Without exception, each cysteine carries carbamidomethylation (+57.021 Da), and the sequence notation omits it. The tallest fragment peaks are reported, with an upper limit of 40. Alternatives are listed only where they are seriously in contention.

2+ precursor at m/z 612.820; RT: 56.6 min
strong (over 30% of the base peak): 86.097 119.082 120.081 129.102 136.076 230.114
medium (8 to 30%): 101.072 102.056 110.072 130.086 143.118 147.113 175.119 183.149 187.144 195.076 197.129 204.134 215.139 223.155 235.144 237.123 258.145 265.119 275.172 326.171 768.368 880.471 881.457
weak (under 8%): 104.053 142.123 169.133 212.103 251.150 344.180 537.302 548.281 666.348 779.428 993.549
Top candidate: LTELGYTNWK [high, 99%]
Modifications: none
Theoretical neutral mass: 1223.6186 Da
Explained intensity: 45%
Backbone bonds with an ion: 5 of 9
Protein match: NAD(P)-binding domain-containing protein (PANT1444_LOCUS4143, A0A7S0E5F8)
Protein positions: 486-495
Fragment matches: 86.097 (imm(L/I)), 136.076 (imm(Y)), 129.102 (y(1)-H2O), 215.139 (b(2)), 147.113 (y(1)), 187.144 (a(2)), 197.129 (b(2)-H2O), 102.056 (imm(E)), 130.086 (y(1)-NH3), 326.171 (b(3)-H2O), 768.368 (y(6)), 881.457 (y(7)), 344.180 (b(3)), 548.281 (y(4))

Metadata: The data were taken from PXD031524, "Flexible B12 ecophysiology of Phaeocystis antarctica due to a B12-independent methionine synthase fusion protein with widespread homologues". The sample under study is from Phaeocystis antarctica. enzyme=trypsin. The mass spectrometer used for acquisition was Q Exactive.